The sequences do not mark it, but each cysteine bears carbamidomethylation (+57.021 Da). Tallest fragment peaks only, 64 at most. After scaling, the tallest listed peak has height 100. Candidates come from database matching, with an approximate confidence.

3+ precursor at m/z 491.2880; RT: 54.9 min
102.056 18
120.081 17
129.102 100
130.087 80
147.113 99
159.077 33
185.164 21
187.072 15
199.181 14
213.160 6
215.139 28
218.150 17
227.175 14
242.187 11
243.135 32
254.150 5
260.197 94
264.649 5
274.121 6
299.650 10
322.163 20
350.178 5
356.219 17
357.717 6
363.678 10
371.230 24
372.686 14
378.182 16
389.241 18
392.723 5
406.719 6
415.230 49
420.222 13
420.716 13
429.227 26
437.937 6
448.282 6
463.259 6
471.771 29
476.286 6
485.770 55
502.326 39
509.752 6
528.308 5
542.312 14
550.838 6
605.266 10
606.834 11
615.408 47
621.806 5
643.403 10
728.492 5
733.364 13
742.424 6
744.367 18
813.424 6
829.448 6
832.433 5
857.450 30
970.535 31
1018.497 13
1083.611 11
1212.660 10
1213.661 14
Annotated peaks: 147.113 = y1, 260.197 = y2, 389.241 = y3, 1083.611 = b10, 542.312 = b10++, 1212.660 = b11, 606.834 = b11++, 129.102 = y1-H2O, 130.087 = y1-NH3, 242.187 = y2-H2O, 371.230 = y3-H2O, 254.150 = b3-H2O, 102.056 = imm(E), 1213.661 = b11 13C
Best candidate: LGTELRGKVEELK (0.30) / other (0.70)
Observed mass: 1470.842 Da

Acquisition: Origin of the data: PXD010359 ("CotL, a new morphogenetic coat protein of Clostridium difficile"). Organism of origin: Clostridioides difficile 630. Sample conditions: strain: 630; material: spores; extract: total spore proteins, urea 8 M. Proteins were digested with trypsin. Acquisition: HCD on Q Exactive HF.